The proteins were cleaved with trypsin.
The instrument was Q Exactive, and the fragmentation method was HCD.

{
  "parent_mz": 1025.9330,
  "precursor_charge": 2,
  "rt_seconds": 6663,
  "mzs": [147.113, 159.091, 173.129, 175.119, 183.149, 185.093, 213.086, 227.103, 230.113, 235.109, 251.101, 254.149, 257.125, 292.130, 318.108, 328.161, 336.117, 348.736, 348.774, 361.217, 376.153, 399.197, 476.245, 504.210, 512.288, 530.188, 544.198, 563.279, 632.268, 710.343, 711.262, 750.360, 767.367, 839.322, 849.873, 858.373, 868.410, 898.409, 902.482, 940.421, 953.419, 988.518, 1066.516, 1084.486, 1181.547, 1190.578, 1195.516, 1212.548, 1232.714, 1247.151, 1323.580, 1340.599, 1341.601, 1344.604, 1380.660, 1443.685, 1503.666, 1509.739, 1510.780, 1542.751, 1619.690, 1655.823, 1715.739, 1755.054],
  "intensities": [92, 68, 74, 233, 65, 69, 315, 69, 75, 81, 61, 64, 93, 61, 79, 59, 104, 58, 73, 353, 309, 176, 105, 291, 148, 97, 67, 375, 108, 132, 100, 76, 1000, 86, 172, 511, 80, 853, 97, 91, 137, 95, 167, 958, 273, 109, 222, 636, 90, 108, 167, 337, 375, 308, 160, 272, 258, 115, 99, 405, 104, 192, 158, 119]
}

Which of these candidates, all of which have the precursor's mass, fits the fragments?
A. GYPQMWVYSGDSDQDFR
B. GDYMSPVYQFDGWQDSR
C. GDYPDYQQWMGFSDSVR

It is C, GDYPDYQQWMGFSDSVR. Tally of matched b and y ions: 1 for A, 4 for B and 16 for C.

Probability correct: 99%
Fragment annotation:
* 159.091 = imm. W
* 175.119 = y1
* 185.093 = int(PD-CO)
* 213.086 = int(PD)
* 235.109 = int(FS)
* 257.125 = int(QQ)
* 292.130 = int(YQ)
* 318.108 = b3-H2O
* 336.117 = b3
* 361.217 = y3
* 376.153 = int(DYP)
* 476.245 = y4
* 504.210 = int(PDYQ)
* 530.188 = b5-H2O
* 563.279 = y5
* 632.268 = int(PDYQQ)
* 710.343 = y6
* 711.262 = b6
* 767.367 = y7
* 839.322 = b7
* 849.873 = y14-NH3^2+
* 858.373 = y14^2+
* 898.409 = y8
* 1084.486 = y9
* 1195.516 = y10-NH3
* 1212.548 = y10
* 1323.580 = y11-NH3
* 1340.599 = y11
* 1341.601 = y11 M+1
* 1503.666 = y12
* 1715.739 = y14